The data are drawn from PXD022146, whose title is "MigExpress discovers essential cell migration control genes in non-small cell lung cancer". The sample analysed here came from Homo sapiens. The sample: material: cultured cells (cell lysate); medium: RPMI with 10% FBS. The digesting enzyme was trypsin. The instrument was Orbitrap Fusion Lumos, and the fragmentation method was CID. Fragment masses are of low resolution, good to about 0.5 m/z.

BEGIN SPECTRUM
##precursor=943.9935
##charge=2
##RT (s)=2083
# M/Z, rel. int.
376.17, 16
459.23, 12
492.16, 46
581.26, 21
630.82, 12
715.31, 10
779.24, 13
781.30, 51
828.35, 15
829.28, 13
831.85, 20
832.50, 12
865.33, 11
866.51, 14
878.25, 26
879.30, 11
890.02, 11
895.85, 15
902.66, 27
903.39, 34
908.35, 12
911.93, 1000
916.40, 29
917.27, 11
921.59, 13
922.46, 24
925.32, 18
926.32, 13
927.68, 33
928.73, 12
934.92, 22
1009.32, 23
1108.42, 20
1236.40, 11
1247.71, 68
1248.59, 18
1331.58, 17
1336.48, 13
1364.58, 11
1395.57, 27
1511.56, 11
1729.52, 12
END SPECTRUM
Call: [+229.1629]-FDLC[+57.0215]LTEQQM[+15.9949]K[+229.1629]
Assignment confidence: 0.90
PTMs: a TMT 6/10/11-plex tag on the N-terminus, carbamidomethylation on C4, oxidation on M10 and a TMT 6/10/11-plex tag on K11
Elemental formula: C76[13C]8H137N17[15N]2O25S2
Calculated mass: 1885.9684 Da
Cleavages seen: 5 of 10
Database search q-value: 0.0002
Organism: Homo sapiens
Stretches of unproven order: F1-D2, L3-L5, T6-E7
Peaks accounted for: 492.16 [b2], 1395.57 [y9], 878.25 [b5], 1009.32 [y6], 934.92 [precursor-H2O^2], 1108.42 [b7], 376.17 [y1], 1511.56 [b10], 1364.58 [b9], 879.30 [b5 M+1]